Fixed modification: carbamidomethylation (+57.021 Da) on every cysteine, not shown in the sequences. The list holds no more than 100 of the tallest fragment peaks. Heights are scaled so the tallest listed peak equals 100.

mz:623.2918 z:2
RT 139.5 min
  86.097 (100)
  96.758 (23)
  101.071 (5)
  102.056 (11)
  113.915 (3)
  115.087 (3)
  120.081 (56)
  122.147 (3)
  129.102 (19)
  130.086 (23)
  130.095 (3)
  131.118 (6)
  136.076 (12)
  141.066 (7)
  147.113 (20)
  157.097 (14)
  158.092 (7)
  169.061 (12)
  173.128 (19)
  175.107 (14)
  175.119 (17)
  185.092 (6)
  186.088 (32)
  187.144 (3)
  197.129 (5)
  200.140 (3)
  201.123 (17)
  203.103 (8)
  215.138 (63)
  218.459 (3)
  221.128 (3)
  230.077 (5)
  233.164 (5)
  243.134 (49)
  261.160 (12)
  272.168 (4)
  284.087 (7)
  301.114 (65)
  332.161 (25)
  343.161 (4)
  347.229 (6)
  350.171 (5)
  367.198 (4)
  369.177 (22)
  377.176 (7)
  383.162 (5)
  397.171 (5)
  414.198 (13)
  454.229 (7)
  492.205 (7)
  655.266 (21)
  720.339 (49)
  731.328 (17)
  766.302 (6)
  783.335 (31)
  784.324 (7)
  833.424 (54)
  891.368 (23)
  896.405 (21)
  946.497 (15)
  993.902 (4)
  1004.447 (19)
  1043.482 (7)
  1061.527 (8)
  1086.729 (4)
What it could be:
- TTFLQYDSDR, probability 0.99
Theoretical neutral mass: 1244.5673 Da
Matched intensity: 34%
Bond coverage: 7 of 9
Protein: EF-hand domain-containing protein (TRIADDRAFT_22435, B3RQS3)
Precursor neutral mass: 1244.569 Da
Fragment annotation:
  86.097 imm(L/I)
  120.081 imm(F)
  783.335 y6
  332.161 b3-18
  896.405 y7
  655.266 y5
  175.119 y1
  175.107 a2
  136.076 imm(Y)
  203.103 b2
  377.176 y3
  158.092 y1-17
  1043.482 y8
  492.205 y4
  185.092 b2-18
  766.302 y6-17
  101.071 imm(Q)
  383.162 y6-18^2+
  350.171 b3
Probably mixed in: ANDLIDEESIK, 2+, precursor 623.81. Ions: y1 147.113, b2 186.088, b3 301.114, y3 347.229, b4 414.198, y6 720.339, y7 833.424

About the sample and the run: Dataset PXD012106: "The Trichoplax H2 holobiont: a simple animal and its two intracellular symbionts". Sample organism: Trichoplax sp. H2. The sample: material: whole animals. Digestion was done with trypsin. How were the spectra acquired? On Q Exactive, using HCD.